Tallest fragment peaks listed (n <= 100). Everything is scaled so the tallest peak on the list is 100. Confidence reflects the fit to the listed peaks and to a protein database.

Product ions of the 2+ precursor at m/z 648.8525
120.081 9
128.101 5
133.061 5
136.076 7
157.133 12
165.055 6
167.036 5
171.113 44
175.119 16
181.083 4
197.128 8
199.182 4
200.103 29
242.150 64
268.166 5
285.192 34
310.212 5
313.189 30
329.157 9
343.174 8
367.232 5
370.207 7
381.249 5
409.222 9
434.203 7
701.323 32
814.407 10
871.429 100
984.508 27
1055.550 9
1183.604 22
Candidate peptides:
1. IGAAIGIYESFR (0.99)
PTMs: none
Formula: C60H93N15O17
Share of listed intensity explained: 82%
Backbone bonds with an ion: 9 of 11
Measured neutral mass: 1295.690 Da
Peak assignments: 120.081 = F immonium | 136.076 = Y immonium | 171.113 = b2 | 175.119 = y1 | 200.103 = internal-GAA | 242.150 = b3 | 285.192 = a4 | 313.189 = b4 | 409.222 = y3 | 701.323 = y5 | 814.407 = y6 | 871.429 = y7 | 984.508 = y8 | 1055.550 = y9 | 1183.604 = y11

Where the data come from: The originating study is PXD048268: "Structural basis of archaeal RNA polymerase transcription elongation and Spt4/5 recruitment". The sample comes from Pyrococcus furiosus. Cleavage enzyme: trypsin. Acquired on Q Exactive HF.